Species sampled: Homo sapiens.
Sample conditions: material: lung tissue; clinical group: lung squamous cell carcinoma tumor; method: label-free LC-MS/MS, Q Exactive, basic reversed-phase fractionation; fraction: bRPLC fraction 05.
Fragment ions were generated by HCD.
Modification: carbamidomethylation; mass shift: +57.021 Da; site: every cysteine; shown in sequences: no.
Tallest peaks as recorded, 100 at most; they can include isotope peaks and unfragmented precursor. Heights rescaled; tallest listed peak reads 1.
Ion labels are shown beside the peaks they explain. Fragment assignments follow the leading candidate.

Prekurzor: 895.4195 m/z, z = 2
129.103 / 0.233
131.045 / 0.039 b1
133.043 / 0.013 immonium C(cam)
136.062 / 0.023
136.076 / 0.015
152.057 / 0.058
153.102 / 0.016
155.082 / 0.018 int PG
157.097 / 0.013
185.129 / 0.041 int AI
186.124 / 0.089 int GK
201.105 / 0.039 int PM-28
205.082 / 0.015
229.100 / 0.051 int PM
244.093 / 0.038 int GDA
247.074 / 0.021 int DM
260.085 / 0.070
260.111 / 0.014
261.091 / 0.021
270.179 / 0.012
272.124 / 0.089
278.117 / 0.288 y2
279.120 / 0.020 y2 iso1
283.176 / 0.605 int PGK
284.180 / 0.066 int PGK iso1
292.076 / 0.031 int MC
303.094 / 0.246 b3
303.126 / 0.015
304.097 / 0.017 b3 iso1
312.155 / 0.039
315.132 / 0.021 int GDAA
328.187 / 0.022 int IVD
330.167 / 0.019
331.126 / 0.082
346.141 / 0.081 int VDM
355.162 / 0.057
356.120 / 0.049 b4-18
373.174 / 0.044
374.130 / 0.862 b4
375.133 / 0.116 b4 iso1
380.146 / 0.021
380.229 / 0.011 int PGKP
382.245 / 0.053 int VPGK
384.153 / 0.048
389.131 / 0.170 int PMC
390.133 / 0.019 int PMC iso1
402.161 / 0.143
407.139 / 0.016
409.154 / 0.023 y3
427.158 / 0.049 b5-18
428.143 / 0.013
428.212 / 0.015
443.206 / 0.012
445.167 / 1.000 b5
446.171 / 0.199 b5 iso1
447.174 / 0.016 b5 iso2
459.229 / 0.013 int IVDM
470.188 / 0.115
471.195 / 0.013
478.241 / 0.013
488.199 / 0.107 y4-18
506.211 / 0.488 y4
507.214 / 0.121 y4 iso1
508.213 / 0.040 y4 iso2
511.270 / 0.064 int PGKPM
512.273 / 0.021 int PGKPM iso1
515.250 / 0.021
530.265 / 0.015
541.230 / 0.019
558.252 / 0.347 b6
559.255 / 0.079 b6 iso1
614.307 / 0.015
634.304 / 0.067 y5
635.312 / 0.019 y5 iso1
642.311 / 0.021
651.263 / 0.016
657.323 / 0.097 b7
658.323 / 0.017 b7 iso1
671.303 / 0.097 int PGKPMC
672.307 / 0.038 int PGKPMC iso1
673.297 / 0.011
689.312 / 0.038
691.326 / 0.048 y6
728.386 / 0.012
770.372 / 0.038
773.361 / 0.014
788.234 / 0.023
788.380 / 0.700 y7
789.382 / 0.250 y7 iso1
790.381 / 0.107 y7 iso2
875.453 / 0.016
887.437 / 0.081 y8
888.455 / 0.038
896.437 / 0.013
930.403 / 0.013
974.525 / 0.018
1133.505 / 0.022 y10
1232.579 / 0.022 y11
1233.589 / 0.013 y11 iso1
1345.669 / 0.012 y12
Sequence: (+43.01)-SGDAAIVDMVPGKPMCV [0.99]
Modifications: carbamylation on the N-terminus | Monoisotopic mass: 1788.8209 Da | Error: +2.0 ppm | Cleavages seen: 13 of 16